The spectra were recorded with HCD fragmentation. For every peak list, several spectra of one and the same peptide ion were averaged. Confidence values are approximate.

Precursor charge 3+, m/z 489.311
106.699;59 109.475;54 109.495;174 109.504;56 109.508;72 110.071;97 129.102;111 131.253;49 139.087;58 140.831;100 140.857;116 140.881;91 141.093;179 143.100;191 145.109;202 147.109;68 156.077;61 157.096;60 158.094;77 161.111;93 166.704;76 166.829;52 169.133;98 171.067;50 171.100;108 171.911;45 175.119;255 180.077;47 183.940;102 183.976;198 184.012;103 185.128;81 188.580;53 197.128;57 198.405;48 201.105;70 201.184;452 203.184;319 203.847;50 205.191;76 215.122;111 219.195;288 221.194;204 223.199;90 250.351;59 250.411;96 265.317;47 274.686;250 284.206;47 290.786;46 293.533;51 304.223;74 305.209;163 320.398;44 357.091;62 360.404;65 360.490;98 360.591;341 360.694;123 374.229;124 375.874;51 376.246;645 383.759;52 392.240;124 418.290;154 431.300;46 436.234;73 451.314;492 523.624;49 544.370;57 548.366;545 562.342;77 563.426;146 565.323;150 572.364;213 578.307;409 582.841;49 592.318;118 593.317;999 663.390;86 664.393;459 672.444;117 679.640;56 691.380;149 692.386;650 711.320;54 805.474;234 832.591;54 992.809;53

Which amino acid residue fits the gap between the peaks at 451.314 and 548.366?
They sit 97.052 apart, and that matches proline (P) (residue mass 97.053).

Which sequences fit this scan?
{"[+304.2054]-SSGGVLLPK[+304.2054]": 0.99}

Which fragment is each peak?
451.314 = y1; 548.366 = y2; 274.686 = y2²⁺; 392.240 = b1; 593.317 = b4; 692.386 = b5; 805.474 = b6; 565.323 = a4; 664.393 = a5; 305.209 = whole tag

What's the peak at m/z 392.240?
The ion observed at m/z 392.240 is b1. It represents the first residue (S), charge 1+.

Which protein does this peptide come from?
10 kDa chaperonin 1, chloroplastic (CPN10-1, Q9M1C2), residues 69 to 77; it is shared, with other genes numbering 1.

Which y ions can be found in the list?
y1 and y2.